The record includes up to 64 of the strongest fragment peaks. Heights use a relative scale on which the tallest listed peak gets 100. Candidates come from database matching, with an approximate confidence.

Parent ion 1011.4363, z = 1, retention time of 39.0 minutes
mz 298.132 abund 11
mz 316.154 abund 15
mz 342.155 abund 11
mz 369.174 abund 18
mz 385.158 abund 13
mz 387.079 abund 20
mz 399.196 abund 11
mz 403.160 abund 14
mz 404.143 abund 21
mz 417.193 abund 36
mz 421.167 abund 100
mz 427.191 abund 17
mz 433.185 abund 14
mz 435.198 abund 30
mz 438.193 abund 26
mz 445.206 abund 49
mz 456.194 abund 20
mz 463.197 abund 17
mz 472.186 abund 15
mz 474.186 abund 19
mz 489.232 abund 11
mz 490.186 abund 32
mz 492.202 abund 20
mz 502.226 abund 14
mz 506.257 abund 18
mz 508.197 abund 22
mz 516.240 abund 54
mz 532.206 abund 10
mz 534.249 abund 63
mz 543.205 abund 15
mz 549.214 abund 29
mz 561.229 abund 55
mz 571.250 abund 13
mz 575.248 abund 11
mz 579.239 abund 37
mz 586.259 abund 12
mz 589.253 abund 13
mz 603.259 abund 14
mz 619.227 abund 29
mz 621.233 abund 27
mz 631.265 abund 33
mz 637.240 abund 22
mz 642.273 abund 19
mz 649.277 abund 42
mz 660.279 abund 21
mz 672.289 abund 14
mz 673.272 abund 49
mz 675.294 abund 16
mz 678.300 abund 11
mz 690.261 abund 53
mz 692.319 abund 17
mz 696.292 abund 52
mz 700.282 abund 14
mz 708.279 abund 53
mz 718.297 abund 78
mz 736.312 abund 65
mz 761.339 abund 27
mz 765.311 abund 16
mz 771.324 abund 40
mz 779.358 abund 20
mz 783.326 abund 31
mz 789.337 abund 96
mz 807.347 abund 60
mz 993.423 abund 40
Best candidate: EVSFADSAW
Chance of being right: 99%
Not ruled out: none close
Mods: none; Chemical formula: C46H62N10O16; Calculated monoisotopic mass: 1010.4345 Da; Precursor mass error: -5.4 ppm; Intensity explained: 45%; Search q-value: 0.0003; Protein's organism: Homo sapiens; Measured neutral mass: 1010.429 Da
Fragment assignments:
696.292,y6
783.326,y7
316.154,b3
534.249,b5
649.277,b6
736.312,b7
807.347,b8
765.311,y7-H2O
445.206,b4-H2O
516.240,b5-H2O
631.265,b6-H2O
718.297,b7-H2O
789.337,b8-H2O
506.257,a5
779.358,a8
993.423,parent-H2O
421.167,internal SFAD

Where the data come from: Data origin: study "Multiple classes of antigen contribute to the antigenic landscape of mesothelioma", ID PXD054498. Sample: Homo sapiens. Sample details: material: pleural effusion cells; clinical group: epithelioid malignant pleural mesothelioma; extract: HLA class I peptides (W6/32 immunoprecipitation). The spectra come from peptides that were not subjected to protease digestion. Instrument: Bruker Daltonics timsTOF series.